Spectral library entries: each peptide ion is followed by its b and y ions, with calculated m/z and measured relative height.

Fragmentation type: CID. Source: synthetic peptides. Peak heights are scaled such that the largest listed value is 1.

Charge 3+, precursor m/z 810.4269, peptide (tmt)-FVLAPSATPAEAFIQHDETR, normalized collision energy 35
276.1666;0.12 = y2
329.1512;0.04 = y5++
377.2386;0.14 = b1
393.1805;0.03 = y6++
405.2092;0.10 = y3
449.7225;0.14 = y7++
476.3070;0.14 = b2
520.2361;0.18 = y4
523.2567;0.04 = y8++
558.7753;0.12 = y9++
589.3911;0.32 = b3
623.2966;0.08 = y10++
657.2951;0.49 = y5
658.8151;0.18 = y11++
660.4282;1.00 = b4
757.8654;0.29 = y13++
785.3536;0.57 = y6
793.3839;0.47 = y14++
836.8999;0.08 = y15++
844.5130;0.18 = b6
885.4263;0.34 = y16++
898.4377;0.42 = y7
915.5501;0.30 = b7
920.9448;0.13 = y17++
955.5223;0.18 = b16++
1013.0358;0.15 = b17++
1016.5978;0.94 = b8
1027.0211;0.11 = y19++
1045.5061;0.41 = y8
1113.6505;0.05 = b9
1116.5432;0.24 = y9
1128.0809;0.19 = b19++
1184.6876;0.06 = b10
1245.5858;0.14 = y10
1313.7302;0.06 = b11
1316.6229;0.06 = y11
1384.7673;0.06 = b12
1413.6757;0.30 = y12
1514.7234;0.02 = y13
1531.8358;0.03 = b13
1644.9199;0.03 = b14
1772.9784;0.01 = b15

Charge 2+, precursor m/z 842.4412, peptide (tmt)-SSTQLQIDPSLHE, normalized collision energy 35
285.1194;0.09 = y2
398.2034;0.04 = y3
469.7325;0.01 = y8++
485.2354;0.01 = y4
505.2820;0.03 = b3
582.2882;0.60 = y5
590.3038;0.05 = y10++
633.3405;0.06 = b4
640.8277;0.02 = y11++
684.3437;0.04 = y12++
697.3151;0.09 = y6
746.4246;0.14 = b5
768.9146;0.54 = b12++
810.3992;0.43 = y7
874.4832;0.13 = b6
938.4578;0.01 = y8
987.5672;0.17 = b7
1051.5419;0.02 = y9
1102.5941;1.00 = b8
1286.6790;0.03 = b10
1367.6802;0.01 = y12
1399.7631;0.13 = b11

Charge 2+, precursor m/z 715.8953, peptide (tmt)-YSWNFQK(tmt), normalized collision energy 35
376.2757;0.44 = y1
393.2336;0.49 = b1
480.2656;0.37 = b2
504.3343;0.30 = y2
651.4027;0.42 = y3
666.3448;0.19 = b3
765.4457;0.46 = y4
780.3878;0.38 = b4
927.4562;0.28 = b5
951.5250;0.48 = y5
1038.5570;1.00 = y6
1055.5148;0.27 = b6

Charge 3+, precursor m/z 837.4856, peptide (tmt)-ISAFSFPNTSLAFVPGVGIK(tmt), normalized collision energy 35
376.2757;0.06 = y1
400.2656;0.16 = y6++
449.7998;0.02 = y7++
489.3598;0.05 = y2
501.3234;0.01 = b3
546.3813;0.22 = y3
645.4497;0.03 = y4
648.3918;0.05 = b4
702.4711;0.04 = y5
735.4238;0.04 = b5
799.5239;1.00 = y6
814.9823;0.02 = y14++
882.4922;0.21 = b6
898.5923;0.09 = y7
1045.6608;0.06 = y8
1093.5880;0.01 = b8
1116.6979;0.03 = y9
1194.6356;0.02 = b9
1394.7517;0.01 = b11
1465.7888;0.01 = b12
1711.9257;0.05 = b14